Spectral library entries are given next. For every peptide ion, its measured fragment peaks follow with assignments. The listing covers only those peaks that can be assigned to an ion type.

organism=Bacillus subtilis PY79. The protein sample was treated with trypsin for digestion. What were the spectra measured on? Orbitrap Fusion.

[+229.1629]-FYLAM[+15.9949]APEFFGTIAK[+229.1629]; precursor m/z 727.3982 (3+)
m/z 120.081 (0.490) = immonium F | m/z 199.108 (0.101) = internal PE-CO | m/z 227.104 (0.289) = internal PE | m/z 230.171 (0.929) = cleaved tag | m/z 298.141 (0.114) = internal APE
m/z 374.173 (0.194) = internal PEF | m/z 376.278 (0.652) = y1 | m/z 447.315 (0.806) = y2 | m/z 540.306 (0.196) = b2 | m/z 560.402 (0.193) = y3
m/z 653.391 (0.297) = b3 | m/z 661.449 (0.136) = y4 | m/z 700.459 (0.087) = y5-H2O | m/z 718.471 (0.445) = y5 | m/z 724.429 (1.000) = b4
m/z 807.469 (0.363) = b5-CH4SO | m/z 847.526 (0.283) = y6-H2O | m/z 865.541 (0.151) = y6 | m/z 871.465 (0.831) = b5 | m/z 878.503 (0.217) = b6-CH4SO
m/z 942.503 (0.774) = b6 | m/z 1168.607 (0.163) = b8
Certainty: firm